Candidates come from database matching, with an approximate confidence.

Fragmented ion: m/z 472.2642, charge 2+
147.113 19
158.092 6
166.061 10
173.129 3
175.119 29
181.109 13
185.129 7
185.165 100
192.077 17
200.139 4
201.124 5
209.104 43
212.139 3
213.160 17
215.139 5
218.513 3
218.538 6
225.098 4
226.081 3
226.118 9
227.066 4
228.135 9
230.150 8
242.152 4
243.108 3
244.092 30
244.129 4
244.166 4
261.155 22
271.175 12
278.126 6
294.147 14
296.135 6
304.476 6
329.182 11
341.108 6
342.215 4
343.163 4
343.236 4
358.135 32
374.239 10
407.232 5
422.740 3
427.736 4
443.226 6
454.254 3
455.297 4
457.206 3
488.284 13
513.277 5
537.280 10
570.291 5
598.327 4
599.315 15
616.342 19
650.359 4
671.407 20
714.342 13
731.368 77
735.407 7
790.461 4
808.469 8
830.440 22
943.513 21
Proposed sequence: LVDQNLNK, 99%
Mods: none | Precursor mass error: +0.4 ppm | Intensity explained: 54% | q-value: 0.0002 | Observed mass: 942.514 Da | Order not shown by the fragments: none
Assigned peaks: 185.165 [a2+] | 731.368 [y6+] | 358.135 [int(DQN)] | 244.092 [int(DQ)] | 830.440 [y7+] | 261.155 [y2+] | 616.342 [y5+] | 147.113 [y1+] | 213.160 [b2+] | 599.315 [y5-NH3+] | 714.342 [y6-NH3+] | 488.284 [y4+] | 374.239 [y3+] | 228.135 [int(NL)] | 570.291 [b5+] | 200.139 [int(NL-CO)] | 244.129 [y2-NH3+] | 343.163 [int(VDQ)] | 243.108 [int(QN)] | 457.206 [int(VDQN)]

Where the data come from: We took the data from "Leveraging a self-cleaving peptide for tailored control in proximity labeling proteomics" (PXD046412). Sample organism: Homo sapiens. Recorded for this sample: material: cells; extract: streptavidin pull-down of biotinylated proteins. The enzyme used for digestion was trypsin. Data acquired on Q Exactive HF. Note that fragments of known charge are reported as if singly charged.